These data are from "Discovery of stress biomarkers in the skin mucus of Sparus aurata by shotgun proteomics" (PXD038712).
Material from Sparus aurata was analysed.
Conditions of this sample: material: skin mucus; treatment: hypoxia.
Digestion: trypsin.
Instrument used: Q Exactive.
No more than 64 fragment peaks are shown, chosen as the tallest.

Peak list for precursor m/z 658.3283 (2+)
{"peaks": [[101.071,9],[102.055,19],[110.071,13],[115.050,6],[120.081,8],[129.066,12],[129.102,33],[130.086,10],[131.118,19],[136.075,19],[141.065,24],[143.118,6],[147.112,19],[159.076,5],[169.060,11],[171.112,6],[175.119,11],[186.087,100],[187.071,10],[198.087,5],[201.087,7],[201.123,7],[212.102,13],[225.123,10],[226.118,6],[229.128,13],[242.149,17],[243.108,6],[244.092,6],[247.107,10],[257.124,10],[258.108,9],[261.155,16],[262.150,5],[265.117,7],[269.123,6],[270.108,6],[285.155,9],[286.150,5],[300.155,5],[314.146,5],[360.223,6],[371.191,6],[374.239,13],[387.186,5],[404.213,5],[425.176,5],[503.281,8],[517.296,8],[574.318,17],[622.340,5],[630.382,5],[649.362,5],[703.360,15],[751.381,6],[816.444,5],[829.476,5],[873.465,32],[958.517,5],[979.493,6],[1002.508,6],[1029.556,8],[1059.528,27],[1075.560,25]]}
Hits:
1. GGAAGEGLEAELNK, probability 99%
Modifications: none; Elemental formula: C54H90N16O22; Calculated monoisotopic mass: 1314.6416 Da; Mass error: +0.4 ppm; From protein: 17-beta-hydroxysteroid dehydrogenase 14 (HSD17B14, A0A671X6V8); Measured neutral mass: 1314.642 Da
Peak labels:
147.11: y1 +K
261.16: y2 +N
374.24: y3 +L
503.28: y4 +E
574.32: y5 +A
703.36: y6 +E
816.44: y7 +L
873.47: y8 +G
1002.51: y9 +E
1059.53: y10 +G
115.05: b2 +GG
186.09: b3 +A
257.12: b4 +A
314.15: b5 +G
129.10: y1-H2O
130.09: y1-NH3
425.18: b6-H2O
229.13: a4
286.15: a5
244.09: int. GEG
258.11: int. AGE
300.16: int. EGL
371.19: int. GLEA
102.06: imm. E
Probable second peptide in the scan: GQVAELQEVNVK (2+, m/z 657.36): b3 285.16, y3 360.22, y7 829.48, y8 958.52, y9 1029.56